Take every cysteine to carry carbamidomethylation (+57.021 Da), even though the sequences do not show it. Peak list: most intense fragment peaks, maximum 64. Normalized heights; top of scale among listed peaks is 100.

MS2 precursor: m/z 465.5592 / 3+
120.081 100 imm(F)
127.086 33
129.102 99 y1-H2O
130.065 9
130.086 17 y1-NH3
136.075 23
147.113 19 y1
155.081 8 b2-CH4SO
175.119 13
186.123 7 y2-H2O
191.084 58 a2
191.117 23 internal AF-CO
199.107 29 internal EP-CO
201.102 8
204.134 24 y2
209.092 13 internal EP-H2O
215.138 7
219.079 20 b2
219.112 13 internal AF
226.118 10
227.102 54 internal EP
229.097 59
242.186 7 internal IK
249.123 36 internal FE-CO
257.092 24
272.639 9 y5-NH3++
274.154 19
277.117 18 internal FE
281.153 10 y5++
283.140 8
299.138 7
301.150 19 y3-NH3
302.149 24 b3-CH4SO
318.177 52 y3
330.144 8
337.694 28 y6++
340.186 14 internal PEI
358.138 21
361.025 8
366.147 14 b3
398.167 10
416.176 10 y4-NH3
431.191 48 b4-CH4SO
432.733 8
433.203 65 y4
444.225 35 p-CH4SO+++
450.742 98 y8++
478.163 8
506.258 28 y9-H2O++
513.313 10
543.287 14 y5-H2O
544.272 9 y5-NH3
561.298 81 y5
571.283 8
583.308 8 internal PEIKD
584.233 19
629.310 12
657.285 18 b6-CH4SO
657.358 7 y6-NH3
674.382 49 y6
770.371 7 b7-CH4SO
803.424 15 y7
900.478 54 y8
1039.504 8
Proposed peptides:
* M[Oxidation]AFEPEIKDNGK (99%)
Modifications: oxidation on M1
Formula: C60H95N15O21S
Monoisotopic mass: 1393.6548 Da
Bonds covered: 10 of 11
Protein: Dolichyl-diphosphooligosaccharide--protein glycosyltransferase subunit SWP1 (SWP1, Q02795)
Protein positions: 94-105
Taxon: Saccharomyces cerevisiae
Neutral mass: 1393.656 Da
Termini: one end was not made by the enzyme

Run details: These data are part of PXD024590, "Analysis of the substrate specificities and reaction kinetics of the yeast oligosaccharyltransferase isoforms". Derived from Saccharomyces cerevisiae. Digestion protease: trypsin. MS2 spectra: HCD, acquired on Q Exactive.